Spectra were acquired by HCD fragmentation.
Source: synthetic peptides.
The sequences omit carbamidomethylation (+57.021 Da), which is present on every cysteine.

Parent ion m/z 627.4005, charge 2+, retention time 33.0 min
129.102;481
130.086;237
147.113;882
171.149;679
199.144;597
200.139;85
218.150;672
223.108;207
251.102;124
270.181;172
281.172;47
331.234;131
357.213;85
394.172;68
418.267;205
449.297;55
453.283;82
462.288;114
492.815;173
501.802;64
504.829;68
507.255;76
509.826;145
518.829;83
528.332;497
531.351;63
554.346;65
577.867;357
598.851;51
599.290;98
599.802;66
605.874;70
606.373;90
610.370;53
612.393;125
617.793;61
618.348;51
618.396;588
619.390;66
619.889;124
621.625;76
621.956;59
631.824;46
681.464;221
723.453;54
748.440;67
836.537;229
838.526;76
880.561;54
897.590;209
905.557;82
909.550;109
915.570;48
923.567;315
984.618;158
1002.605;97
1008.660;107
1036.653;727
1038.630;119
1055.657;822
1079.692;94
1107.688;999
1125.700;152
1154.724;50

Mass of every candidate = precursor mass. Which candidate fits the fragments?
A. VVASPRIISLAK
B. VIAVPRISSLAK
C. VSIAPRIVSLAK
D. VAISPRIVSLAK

Candidate A. b and y ions matched: 25 for A, 13 for B, 13 for C and 13 for D.

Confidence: high, 99%
Peaks accounted for: y1-H2O = 129.102, y1-NH3 = 130.086, y1 = 147.113, a2 = 171.149, b2 = 199.144, y2-H2O = 200.139, y2 = 218.150, b3 = 270.181, y3 = 331.234, b4 = 357.213, y4 = 418.267, y8 2+ = 449.297, b9-H2O 2+ = 453.283, b9 2+ = 462.288, y9 2+ = 492.815, b10-H2O 2+ = 509.826, b10 2+ = 518.829, y10 2+ = 528.332, y5 = 531.351, b11 2+ = 554.346, y11 2+ = 577.867, b6 = 610.370, prec-H2O 2+ = 618.396, b7 = 723.453, b8 = 836.537, y8-NH3 = 880.561, y8 = 897.590, b9-H2O = 905.557, b9 = 923.567, y9 = 984.618, a10 = 1008.660, b10 = 1036.653, y10-NH3 = 1038.630, y10 = 1055.657, a11 = 1079.692, b11 = 1107.688, y11 = 1154.724